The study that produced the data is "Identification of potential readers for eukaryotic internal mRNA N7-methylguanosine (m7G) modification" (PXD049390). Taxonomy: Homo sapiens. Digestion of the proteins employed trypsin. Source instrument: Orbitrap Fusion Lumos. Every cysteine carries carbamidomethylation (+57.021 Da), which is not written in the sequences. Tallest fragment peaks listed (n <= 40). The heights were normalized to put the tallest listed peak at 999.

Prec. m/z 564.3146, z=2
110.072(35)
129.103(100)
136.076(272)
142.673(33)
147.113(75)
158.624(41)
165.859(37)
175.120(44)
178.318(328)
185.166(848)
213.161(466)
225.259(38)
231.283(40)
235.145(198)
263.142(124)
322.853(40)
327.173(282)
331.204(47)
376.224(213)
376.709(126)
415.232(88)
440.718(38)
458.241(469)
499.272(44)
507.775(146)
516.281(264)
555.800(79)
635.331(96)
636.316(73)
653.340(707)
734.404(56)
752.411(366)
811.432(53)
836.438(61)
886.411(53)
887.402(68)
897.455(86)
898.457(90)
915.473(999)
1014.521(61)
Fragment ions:
m/z 147.11: y1
m/z 415.23: y4
m/z 516.28: y5
m/z 653.34: y6
m/z 327.17: y6++
m/z 752.41: y7
m/z 376.71: y7++
m/z 915.47: y8
m/z 458.24: y8++
m/z 507.78: y9++
m/z 213.16: b2
m/z 376.22: b3
m/z 129.10: y1-H2O
m/z 635.33: y6-H2O
m/z 636.32: y6-NH3
m/z 734.40: y7-H2O
m/z 897.46: y8-H2O
m/z 185.17: a2
m/z 555.80: p-NH3++
m/z 235.15: int. VY-CO
m/z 263.14: int. VY
m/z 499.27: int. VYVH
m/z 110.07: immonium H
m/z 136.08: immonium Y
m/z 898.46: y8-H2O M+1
Proposed sequence: LVYVHTNGPK (99%)
Molecular formula: C52H82N14O14
Precursor error: +1.0 ppm
Intensity explained: 87%
Cleavages seen: 7 of 9
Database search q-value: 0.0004
Source protein: ATP-dependent RNA helicase DHX30 (DHX30, Q7L2E3)
Position in protein: 74-83
Protein's organism: Homo sapiens
Precursor neutral mass: 1126.615 Da
Order not shown by the fragments: N7-P9